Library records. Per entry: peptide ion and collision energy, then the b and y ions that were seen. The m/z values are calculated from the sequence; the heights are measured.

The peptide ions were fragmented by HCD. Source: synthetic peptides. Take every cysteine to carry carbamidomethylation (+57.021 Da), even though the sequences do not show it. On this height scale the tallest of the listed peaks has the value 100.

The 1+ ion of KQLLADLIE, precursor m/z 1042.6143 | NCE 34
<peaks>
picco 148.060: 1 y1,
picco 257.161: 22 b2,
picco 261.145: 6 y2,
picco 370.245: 57 b3,
picco 374.229: 2 y3,
picco 483.329: 60 b4,
picco 489.255: 1 y4,
picco 554.366: 64 b5,
picco 669.393: 100 b6,
picco 673.377: 2 y6,
picco 782.477: 100 b7,
picco 786.461: 4 y7,
picco 895.561: 69 b8,
picco 914.519: 2 y8
</peaks>

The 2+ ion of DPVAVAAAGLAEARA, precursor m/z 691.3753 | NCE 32
<peaks>
picco 213.087: 24 b2,
picco 246.156: 2 y2,
picco 312.155: 59 b3,
picco 317.193: 16 y3,
picco 383.193: 100 b4,
picco 446.236: 6 y4,
picco 482.261: 37 b5,
picco 517.273: 11 y5,
picco 553.298: 22 b6,
picco 624.335: 13 b7,
picco 630.357: 7 y6,
picco 633.862: 1 y14++,
picco 687.378: 44 y7,
picco 695.372: 6 b8,
picco 752.394: 3 b9,
picco 758.416: 39 y8,
picco 829.453: 56 y9,
picco 865.478: 1 b10,
picco 900.490: 96 y10,
picco 999.558: 51 y11,
picco 1070.595: 44 y12,
picco 1169.664: 6 y13
</peaks>

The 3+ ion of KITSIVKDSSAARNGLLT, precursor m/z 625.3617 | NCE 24
<peaks>
picco 120.066: 41 y1,
picco 233.150: 26 y2,
picco 242.186: 12 b2,
picco 343.234: 3 b3,
picco 443.274: 13 b8++,
picco 486.790: 5 b9++,
picco 530.306: 5 b10++,
picco 543.350: 6 b5,
picco 565.824: 5 b11++,
picco 601.343: 2 b12++,
picco 616.833: 16 y12++,
picco 642.419: 13 b6,
picco 666.367: 4 y13++,
picco 673.399: 5 y6,
picco 679.394: 5 b13++,
picco 722.910: 4 y14++,
picco 736.415: 3 b14++,
picco 744.436: 12 y7,
picco 764.926: 9 b15++,
picco 766.426: 11 y15++,
picco 770.513: 2 b7,
picco 815.473: 8 y8,
picco 816.949: 73 y16++,
picco 821.468: 100 b16++,
picco 873.491: 38 y17++,
picco 878.010: 72 b17++,
picco 885.540: 2 b8,
picco 902.505: 6 y9,
picco 989.537: 8 y10,
picco 1104.564: 9 y11,
picco 1232.659: 2 y12
</peaks>

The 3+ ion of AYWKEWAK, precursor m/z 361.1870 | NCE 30
<peaks>
picco 147.113: 55 y1,
picco 218.150: 49 y2,
picco 235.108: 11 b2,
picco 331.187: 6 y5++,
picco 404.229: 60 y3,
picco 424.227: 26 y6++,
picco 505.758: 8 y7++,
picco 533.272: 91 y4,
picco 661.367: 100 y5,
picco 847.446: 18 y6
</peaks>

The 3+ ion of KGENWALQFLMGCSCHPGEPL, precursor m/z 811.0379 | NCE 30
<peaks>
picco 132.102: 4 y1,
picco 186.124: 5 b2,
picco 229.155: 100 y2,
picco 343.666: 10 b6++,
picco 400.208: 8 b7++,
picco 464.238: 9 b8++,
picco 512.271: 27 y5,
picco 537.772: 15 b9++,
picco 594.314: 4 b10++,
picco 615.289: 8 b5,
picco 649.330: 9 y6,
picco 686.326: 30 b6,
picco 799.410: 25 b7,
picco 809.361: 8 y7,
picco 896.393: 12 y8,
picco 927.468: 51 b8,
picco 960.421: 4 b16++,
picco 1056.424: 11 y9,
picco 1074.537: 54 b9,
picco 1101.979: 14 b19++,
picco 1113.445: 54 y10,
picco 1187.621: 22 b10,
picco 1244.486: 36 y11,
picco 1318.661: 6 b11
</peaks>

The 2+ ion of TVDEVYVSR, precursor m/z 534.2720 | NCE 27
<peaks>
picco 175.119: 1 y1,
picco 201.123: 22 b2,
picco 262.151: 3 y2,
picco 312.179: 1 y5++,
picco 316.150: 6 b3,
picco 361.219: 4 y3,
picco 445.193: 6 b4,
picco 483.748: 1 y8++,
picco 524.283: 23 y4,
picco 544.261: 1 b5,
picco 623.351: 14 y5,
picco 707.325: 1 b6,
picco 752.394: 12 y6,
picco 867.421: 100 y7,
picco 966.489: 2 y8
</peaks>

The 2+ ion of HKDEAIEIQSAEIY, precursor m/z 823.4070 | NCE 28
<peaks>
picco 182.081: 10 y1,
picco 266.161: 4 b2,
picco 295.165: 20 y2,
picco 381.188: 1 b3,
picco 412.201: 3 b7++,
picco 424.208: 2 y3,
picco 468.743: 4 b8++,
picco 495.245: 1 y4,
picco 510.231: 4 b4,
picco 532.772: 13 b9++,
picco 576.288: 13 b10++,
picco 581.268: 7 b5,
picco 582.277: 2 y5,
picco 611.807: 19 b11++,
picco 676.328: 100 b12++,
picco 694.352: 21 b6,
picco 710.336: 6 y6,
picco 732.870: 24 b13++,
picco 823.394: 63 b7,
picco 823.420: 63 y7,
picco 936.479: 24 b8,
picco 952.462: 1 y8,
picco 1064.537: 18 b9,
picco 1065.546: 6 y9,
picco 1151.569: 5 b10,
picco 1222.606: 8 b11,
picco 1351.649: 21 b12,
picco 1464.733: 1 b13
</peaks>